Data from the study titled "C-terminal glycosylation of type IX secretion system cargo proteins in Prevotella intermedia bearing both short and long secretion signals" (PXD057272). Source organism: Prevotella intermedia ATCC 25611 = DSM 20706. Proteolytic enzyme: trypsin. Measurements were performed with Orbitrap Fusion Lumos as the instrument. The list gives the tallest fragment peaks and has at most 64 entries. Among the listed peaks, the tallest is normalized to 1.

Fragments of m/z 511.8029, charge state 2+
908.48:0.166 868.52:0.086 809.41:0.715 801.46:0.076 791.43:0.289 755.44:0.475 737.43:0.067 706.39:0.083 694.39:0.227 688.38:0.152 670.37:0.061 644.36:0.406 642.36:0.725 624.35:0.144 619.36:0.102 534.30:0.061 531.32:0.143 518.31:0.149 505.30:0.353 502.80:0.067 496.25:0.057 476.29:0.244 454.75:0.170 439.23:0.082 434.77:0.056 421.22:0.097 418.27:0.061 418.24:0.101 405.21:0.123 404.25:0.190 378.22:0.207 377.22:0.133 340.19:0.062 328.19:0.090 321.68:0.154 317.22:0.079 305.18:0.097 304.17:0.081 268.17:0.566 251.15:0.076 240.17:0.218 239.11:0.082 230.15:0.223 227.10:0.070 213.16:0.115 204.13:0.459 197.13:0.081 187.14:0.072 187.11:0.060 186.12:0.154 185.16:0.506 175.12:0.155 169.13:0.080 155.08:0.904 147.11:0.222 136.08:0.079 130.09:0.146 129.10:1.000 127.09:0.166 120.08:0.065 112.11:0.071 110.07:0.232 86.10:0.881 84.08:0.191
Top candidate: (+26.02)-AGIIHTSIGK (prob. 75%)
Precursor neutral mass: 1021.591 Da
Matched peaks: 147.11 y1, 204.13 y2, 317.22 y3, 404.25 y4, 505.30 y5, 642.36 y6, 321.68 y6^2+, 755.44 y7, 378.22 y7^2+, 868.52 y8, 434.77 y8^2+, 155.08 b2, 268.17 b3, 518.31 b5, 619.36 b6, 706.39 b7, 129.10 y1-H2O, 130.09 y1-NH3, 186.12 y2-H2O, 187.11 y2-NH3, 624.35 y6-H2O, 737.43 y7-H2O, 688.38 b7-H2O, 801.46 b8-H2O, 127.09 a2, 240.17 a3, 502.80 precursor-H2O^2+, 239.11 int(HT), 251.15 int(IH), 439.23 int(IHTS), 84.08 imm. K-NH3, 86.10 imm. L/I, 110.07 imm. H